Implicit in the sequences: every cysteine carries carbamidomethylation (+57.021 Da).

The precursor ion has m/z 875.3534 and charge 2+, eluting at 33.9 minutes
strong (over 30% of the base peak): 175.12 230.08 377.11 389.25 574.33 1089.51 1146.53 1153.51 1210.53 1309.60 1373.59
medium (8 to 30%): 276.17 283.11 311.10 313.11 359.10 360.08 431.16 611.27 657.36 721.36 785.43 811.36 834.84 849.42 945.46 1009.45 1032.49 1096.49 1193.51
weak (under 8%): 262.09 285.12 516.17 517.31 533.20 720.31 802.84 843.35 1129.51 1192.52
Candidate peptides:
1. DNM[Oxidation]YGGSCQM[Oxidation]GQLTR: 99%
Modifications: oxidation on M3 and oxidation on M10 | Calculated monoisotopic mass: 1748.6916 Da | Matched intensity: 92% | Cleavages seen: 13 of 14 | From protein: Acid phosphatase, putative (EHI_146950, C4M8S6) | Organism: Entamoeba histolytica | Residues whose order the peaks leave open: D1-N2
Ion assignments: 175.12: y1, 230.08: b2, 262.09: internal-NM[Oxidation], 276.17: y2, 283.11: internal-M[Oxidation]Y-CO, 311.10: internal-M[Oxidation]Y, 313.11: b3-CH4SO, 359.10: b3-H2O, 360.08: b3-NH3, 377.11: b3, 389.25: y3, 517.31: y4, 533.20: b5-CH4SO, 574.33: y5, 657.36: y6-CH4SO, 721.36: y6, 785.43: y7-CH4SO, 843.35: p-CH4SO++, 849.42: y7, 945.46: y8-CH4SO, 1009.45: y8, 1032.49: y9-CH4SO, 1089.51: y10-CH4SO, 1096.49: y9, 1146.53: y11-CH4SO, 1153.51: y10, 1192.52: y11-H2O, 1193.51: y11-NH3, 1210.53: y11, 1309.60: y12-CH4SO, 1373.59: y12

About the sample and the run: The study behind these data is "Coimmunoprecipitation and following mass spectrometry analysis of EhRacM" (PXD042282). The material is from Entamoeba histolytica HM-1:IMSS. Recorded for this sample: strain: HM-1:IMSS; material: trophozoites; genotype: empty vector (pEhEx-HA mock); treatment: DSP crosslinking; medium: BIS medium; extract: anti-HA co-immunoprecipitation eluate. Digestion of the proteins employed trypsin. Spectrometer: Orbitrap Fusion Lumos.